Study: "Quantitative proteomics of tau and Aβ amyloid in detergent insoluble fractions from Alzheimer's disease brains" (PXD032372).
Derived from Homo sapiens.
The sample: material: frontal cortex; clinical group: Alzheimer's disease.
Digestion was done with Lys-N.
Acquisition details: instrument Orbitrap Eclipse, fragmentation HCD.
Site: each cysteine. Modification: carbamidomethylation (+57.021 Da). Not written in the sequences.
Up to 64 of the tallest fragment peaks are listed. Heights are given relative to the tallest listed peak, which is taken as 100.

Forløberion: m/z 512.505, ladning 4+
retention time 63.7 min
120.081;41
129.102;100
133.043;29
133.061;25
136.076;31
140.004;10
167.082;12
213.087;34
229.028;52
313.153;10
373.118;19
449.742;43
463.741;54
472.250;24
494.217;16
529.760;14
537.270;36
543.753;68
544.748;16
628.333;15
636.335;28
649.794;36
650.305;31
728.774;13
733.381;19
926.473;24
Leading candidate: KERYSYVCPDLVKEFN (confidence 0.90)
Modified residues: only the fixed ones; Backbone bonds with an ion: 6 of 15; Protein match: Actin-related protein 3 (ACTR3, P61158); Protein positions: 228-243
Assignments: 120.081 is immonium F | 133.043 is immonium C(cam) | 133.061 is y1 | 136.076 is immonium Y | 213.087 is internal PD | 373.118 is internal CPD | 463.741 is b7^2+ | 472.250 is y8-H2O^2+ | 537.270 is y4 | 543.753 is b8^2+ | 636.335 is y5 | 649.794 is b10^2+ | 926.473 is b7